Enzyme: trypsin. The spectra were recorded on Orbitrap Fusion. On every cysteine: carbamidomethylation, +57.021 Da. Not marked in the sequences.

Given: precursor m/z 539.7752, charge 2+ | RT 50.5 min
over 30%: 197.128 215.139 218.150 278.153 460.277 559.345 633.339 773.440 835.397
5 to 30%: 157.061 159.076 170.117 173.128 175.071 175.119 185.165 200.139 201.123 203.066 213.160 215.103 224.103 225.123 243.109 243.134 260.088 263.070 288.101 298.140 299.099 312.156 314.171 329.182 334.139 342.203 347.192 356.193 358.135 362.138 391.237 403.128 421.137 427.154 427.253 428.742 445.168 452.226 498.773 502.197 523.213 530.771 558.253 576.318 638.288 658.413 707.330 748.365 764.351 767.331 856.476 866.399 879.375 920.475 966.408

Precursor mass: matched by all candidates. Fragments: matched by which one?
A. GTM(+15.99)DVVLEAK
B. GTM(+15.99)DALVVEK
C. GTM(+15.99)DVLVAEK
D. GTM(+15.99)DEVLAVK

Answer A: GTM(+15.99)DVVLEAK. Matches (b and y ions) = 9 for A, 5 for B, 7 for C and 5 for D.

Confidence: almost certain, 99%
Annotation: 218.150 = y_2 +AK | 347.192 = y_3 +E | 460.277 = y_4 +L | 559.345 = y_5 +V | 658.413 = y_6 +V | 773.440 = y_7 +D | 920.475 = y_8 +M(+15.99) | 159.076 = b_2 +GT | 421.137 = b_4 +M(+15.99)D | 200.139 = y_2-18 | 201.123 = y_2-17 | 329.182 = y_3-18 | 856.476 = y_8-64 | 452.226 = y_8-17^2 | 288.101 = b_3-18 | 403.128 = b_4-18 | 502.197 = b_5-18 | 530.771 = precursor-18^2 | 314.171 = int(DVV) | 342.203 = int(VLE) | 362.138 = int(M(+15.99)DV) | 427.253 = int(DVVL)
Likely interfering peptide: ELSDGGQIMK [z=2] - 243.134 = b_2 | 278.153 = y_2 | 391.237 = y_3 | 576.318 = y_5 | 633.339 = y_6 | 748.365 = y_7 | 835.397 = y_8